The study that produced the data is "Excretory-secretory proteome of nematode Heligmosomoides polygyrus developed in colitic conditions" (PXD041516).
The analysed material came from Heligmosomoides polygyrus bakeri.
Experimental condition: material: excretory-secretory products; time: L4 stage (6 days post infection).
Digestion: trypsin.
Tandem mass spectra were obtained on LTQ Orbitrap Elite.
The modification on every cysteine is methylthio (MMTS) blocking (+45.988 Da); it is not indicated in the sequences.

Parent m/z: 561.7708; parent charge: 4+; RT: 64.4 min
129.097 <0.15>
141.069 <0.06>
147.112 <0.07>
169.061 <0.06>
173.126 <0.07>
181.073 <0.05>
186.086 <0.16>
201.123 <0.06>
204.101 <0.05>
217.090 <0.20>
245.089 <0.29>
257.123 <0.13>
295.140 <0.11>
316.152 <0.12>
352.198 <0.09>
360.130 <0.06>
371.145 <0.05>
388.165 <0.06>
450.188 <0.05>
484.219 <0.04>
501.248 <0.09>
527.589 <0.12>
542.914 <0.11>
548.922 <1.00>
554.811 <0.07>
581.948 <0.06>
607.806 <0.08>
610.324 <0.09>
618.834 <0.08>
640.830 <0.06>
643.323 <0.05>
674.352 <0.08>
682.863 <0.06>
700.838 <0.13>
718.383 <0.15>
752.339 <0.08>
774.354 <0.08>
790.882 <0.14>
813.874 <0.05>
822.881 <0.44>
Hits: {"ANAMLVPM[+15.9949]DATITHDDDAAKK": 0.99}
Modified residues: oxidation on M8
Formula: C93H154N26O34S2
Monoisotopic mass: 2243.0562 Da
Mass error: -0.9 ppm
Cleavages seen: 10 of 20
From protein: Venom allergen/ancylostoma secreted protein-like 7 isoform 3 (G4XWX6)
Position in protein: 107-127
Neutral mass: 2243.054 Da
Stretches of unproven order: A1-N2, T11-K20
Ion assignments: y1 = 147.112; b2-17 = 169.061; b2 = 186.086; b3 = 257.123; internal ITH = 352.198; b4 = 388.165; b5-17 = 484.219; b5 = 501.248; y15^3 = 548.922; y16^3 = 581.948; y11^2 = 607.806; y12^2 = 643.323; y13^2 = 700.838; y14^2 = 774.354; y15-64^2 = 790.882; y15-18^2 = 813.874; y15^2 = 822.881